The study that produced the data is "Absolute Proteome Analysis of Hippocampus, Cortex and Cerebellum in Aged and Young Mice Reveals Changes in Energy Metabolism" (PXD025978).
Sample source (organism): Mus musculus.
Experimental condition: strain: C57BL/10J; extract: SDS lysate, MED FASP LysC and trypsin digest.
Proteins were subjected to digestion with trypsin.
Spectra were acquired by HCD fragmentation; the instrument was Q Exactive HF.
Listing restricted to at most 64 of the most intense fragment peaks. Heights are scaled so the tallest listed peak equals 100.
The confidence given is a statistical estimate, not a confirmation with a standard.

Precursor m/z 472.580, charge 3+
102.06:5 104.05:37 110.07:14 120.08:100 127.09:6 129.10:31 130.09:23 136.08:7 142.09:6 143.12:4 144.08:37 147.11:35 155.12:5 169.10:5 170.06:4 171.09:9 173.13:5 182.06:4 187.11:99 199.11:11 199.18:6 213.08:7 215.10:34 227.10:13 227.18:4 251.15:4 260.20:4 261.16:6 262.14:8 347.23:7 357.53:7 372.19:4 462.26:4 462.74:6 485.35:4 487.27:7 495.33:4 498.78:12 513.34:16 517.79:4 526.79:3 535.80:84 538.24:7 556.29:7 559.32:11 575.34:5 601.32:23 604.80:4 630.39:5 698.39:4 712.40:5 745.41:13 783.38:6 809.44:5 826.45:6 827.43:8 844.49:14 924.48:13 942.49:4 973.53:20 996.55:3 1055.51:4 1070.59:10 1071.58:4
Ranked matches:
  DVMPEVN[Deamidated]RVLDK, almost certain
Modifications: deamidation on N7
Chemical formula: C60H102N16O21S
Explained intensity: 54%
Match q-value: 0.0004
Precursor neutral mass: 1414.718 Da
Peak labels:
* 147.11 = y1
* 262.14 = y2
* 630.39 = y5
* 844.49 = y7
* 973.53 = y8
* 487.27 = y8^2+
* 1070.59 = y9
* 535.80 = y9^2+
* 357.53 = y9^3+
* 601.32 = y10^2+
* 215.10 = b2
* 129.10 = y1-H2O
* 130.09 = y1-NH3
* 526.79 = y9-H2O^2+
* 187.11 = a2
* 199.11 = int PE-CO
* 227.10 = int PE
* 102.06 = imm. E
* 104.05 = imm. M